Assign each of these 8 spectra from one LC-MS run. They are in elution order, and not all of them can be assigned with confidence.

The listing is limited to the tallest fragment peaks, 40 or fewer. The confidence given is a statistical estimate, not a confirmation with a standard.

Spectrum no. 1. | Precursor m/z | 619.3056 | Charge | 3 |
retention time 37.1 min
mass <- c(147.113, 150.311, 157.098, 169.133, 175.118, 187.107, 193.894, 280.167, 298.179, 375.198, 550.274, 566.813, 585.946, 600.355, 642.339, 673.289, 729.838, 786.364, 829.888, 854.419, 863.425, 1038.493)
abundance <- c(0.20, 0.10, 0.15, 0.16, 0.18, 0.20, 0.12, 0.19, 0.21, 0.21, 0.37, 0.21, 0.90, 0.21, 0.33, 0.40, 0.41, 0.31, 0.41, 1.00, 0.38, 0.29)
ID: VPSIIFEQEDGQHGGNK isolated at M+1
ID confidence: 90%
Stretches of unproven order: F6-H13, G14-N16
What each peak is:
147.113,y1
169.133,a2
375.198,y4
585.946,y16³⁺
673.289,y12²⁺
729.838,y13²⁺
786.364,y14²⁺
829.888,y15²⁺

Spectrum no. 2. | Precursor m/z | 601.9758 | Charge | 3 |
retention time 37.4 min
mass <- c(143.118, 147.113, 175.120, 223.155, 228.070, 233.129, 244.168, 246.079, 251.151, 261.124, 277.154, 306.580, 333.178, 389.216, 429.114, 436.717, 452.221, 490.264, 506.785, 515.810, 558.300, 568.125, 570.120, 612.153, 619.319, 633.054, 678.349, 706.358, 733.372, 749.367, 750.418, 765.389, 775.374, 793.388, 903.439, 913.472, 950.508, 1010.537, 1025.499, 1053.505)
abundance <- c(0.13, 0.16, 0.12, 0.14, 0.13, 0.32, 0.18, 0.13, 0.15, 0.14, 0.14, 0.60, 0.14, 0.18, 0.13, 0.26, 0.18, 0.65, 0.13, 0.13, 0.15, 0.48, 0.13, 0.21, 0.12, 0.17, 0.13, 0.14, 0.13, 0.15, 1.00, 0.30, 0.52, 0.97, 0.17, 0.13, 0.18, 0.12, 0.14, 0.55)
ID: LDRGYTSPYFITNQK isolated at M+1
ID confidence: 99%
Stretches of unproven order: L1-T6, P8-Y9, F10-I11, N13-Q14
What each peak is:
147.113,y1
233.129,int PY-CO
261.124,int PY
389.216,y3
436.717,b8-H2O²⁺
490.264,y4
706.358,b6
750.418,y6
765.389,a7
775.374,b7-H2O
793.388,b7
1010.537,y8
1053.505,b9

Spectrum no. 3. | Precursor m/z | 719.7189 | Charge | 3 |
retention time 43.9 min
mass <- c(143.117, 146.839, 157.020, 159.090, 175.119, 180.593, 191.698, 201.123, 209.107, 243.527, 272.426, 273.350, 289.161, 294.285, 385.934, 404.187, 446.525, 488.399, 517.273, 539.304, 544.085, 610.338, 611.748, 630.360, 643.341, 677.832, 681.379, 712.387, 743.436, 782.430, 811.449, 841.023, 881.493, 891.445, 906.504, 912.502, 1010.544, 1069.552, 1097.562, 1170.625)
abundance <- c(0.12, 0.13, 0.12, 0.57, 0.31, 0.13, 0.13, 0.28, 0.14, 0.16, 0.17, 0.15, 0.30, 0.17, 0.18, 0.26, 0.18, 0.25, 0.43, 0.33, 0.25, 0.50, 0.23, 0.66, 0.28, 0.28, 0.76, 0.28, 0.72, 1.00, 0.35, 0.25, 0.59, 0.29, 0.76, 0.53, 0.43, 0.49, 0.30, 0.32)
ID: LRGQAWVTFSEVTAAGHAVR isolated at M+1
ID confidence: 99%
Stretches of unproven order: L1-W6, G16-V19
What each peak is:
159.090,immonium W
175.119,y1
201.123,int VT
539.304,y5
610.338,y6
681.379,y7
712.387,b6
782.430,y8
811.449,b7
881.493,y9
912.502,b8
1010.544,y10
1097.562,y11

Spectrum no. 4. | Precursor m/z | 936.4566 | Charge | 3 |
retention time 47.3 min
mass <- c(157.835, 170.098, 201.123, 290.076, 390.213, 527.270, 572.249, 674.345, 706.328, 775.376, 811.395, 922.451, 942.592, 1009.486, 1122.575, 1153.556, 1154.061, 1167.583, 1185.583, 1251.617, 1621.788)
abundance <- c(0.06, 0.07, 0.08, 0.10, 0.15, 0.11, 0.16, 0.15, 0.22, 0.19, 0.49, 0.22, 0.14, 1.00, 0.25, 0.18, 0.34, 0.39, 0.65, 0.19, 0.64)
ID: VSVTNPYSHSIPIC[+57.0215]EISFTFHSAGR isolated at M+1
ID confidence: 90%
Stretches of unproven order: V1-N5, P6-I11, P12-I13, S22-R25
What each peak is:
201.123,int VT
390.213,y4
527.270,y5
572.249,int PYSHS
674.345,y6
706.328,y12²⁺
775.376,y7
811.395,y14²⁺
922.451,y8
1009.486,y9
1122.575,y10
1153.556,y20²⁺
1154.061,y20²⁺ isotope
1167.583,b11-H2O
1185.583,b11
1251.617,y11
1621.788,y14

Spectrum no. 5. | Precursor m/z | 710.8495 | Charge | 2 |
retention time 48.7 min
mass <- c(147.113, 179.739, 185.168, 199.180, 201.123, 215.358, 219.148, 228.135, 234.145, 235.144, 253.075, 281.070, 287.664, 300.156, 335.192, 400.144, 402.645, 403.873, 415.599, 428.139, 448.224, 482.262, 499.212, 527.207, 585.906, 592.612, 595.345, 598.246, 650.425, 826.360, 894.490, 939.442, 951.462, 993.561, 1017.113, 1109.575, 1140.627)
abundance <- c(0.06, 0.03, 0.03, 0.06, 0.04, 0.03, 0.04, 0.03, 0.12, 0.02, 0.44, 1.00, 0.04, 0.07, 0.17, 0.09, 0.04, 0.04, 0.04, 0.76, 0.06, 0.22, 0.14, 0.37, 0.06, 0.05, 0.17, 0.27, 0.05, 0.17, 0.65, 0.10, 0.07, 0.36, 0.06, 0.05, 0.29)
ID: C[+39.9949]HFVAIDIFTSK
ID confidence: 75%
What each peak is:
147.113,y1
234.145,y2
253.075,a2
281.070,b2
300.156,int AID
335.192,y3
400.144,a3
428.139,b3
482.262,y4
499.212,a4
527.207,b4
595.345,y5
598.246,b5
826.360,b7
894.490,y8
939.442,b8
993.561,y9
1140.627,y10

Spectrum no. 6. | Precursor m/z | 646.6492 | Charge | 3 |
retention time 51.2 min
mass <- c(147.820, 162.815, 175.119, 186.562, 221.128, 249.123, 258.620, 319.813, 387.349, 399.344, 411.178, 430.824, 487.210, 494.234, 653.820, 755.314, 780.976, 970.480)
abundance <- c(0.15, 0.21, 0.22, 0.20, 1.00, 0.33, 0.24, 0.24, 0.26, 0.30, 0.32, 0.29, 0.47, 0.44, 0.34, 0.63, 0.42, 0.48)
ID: IDEEILQEVINM[+15.9949]GFDR isolated at M+1
ID confidence: 90%
Stretches of unproven order: I1-E4, I5-E8, V9-I10, N11-M12, G13-D15
What each peak is:
175.119,y1
487.210,b4
494.234,y4
755.314,y6
970.480,b8

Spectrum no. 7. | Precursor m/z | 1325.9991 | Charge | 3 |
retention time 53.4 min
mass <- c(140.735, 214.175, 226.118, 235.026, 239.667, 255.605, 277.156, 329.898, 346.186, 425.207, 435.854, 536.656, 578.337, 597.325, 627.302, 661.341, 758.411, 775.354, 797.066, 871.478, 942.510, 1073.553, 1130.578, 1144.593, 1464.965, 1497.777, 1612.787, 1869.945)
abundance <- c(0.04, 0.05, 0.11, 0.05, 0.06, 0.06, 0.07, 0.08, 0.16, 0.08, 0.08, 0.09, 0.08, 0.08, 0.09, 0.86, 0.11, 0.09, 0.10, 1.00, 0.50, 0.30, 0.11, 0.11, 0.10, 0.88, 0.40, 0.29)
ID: VDKETLEMLASLGMSDTLGISAVDPQQAMAPIPAFGGGR isolated at M+2
ID confidence: 90%
Stretches of unproven order: V1-A10, S11-I20, S21-V23, P25-Q27, P31-I32, P33-F35, G36-R39
What each peak is:
226.118,int PQ
346.186,y4
661.341,y7
871.478,y9
942.510,y10
1073.553,y11
1130.578,b10
1144.593,y12
1497.777,y15
1612.787,y16
1869.945,y19

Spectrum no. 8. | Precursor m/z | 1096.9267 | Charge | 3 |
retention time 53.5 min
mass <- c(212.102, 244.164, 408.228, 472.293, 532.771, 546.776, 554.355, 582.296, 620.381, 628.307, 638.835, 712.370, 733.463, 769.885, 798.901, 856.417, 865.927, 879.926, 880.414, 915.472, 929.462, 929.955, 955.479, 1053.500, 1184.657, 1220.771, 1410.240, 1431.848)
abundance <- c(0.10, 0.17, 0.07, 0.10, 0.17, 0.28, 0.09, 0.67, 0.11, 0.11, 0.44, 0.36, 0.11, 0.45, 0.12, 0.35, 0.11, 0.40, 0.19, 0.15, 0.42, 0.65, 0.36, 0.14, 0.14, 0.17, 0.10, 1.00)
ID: LRENDLDVHALFN[+0.9840]GYVPNPVLVIIDVQPK
ID confidence: 90%
Stretches of unproven order: L1-D5, L6-D7, G14-Y15, P17-N18, P19-Q27, P28-K29
What each peak is:
212.102,int PN
244.164,y2
408.228,int VPNP
546.776,b9²⁺
582.296,b10²⁺
620.381,int PNPVLV
628.307,b5
638.835,b11²⁺
712.370,b12²⁺
769.885,b13²⁺
856.417,b7
879.926,b15²⁺
929.462,b16²⁺
955.479,b8
1220.771,y11
1431.848,y13

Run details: Material from Arabidopsis thaliana was analysed. The digestion used trypsin.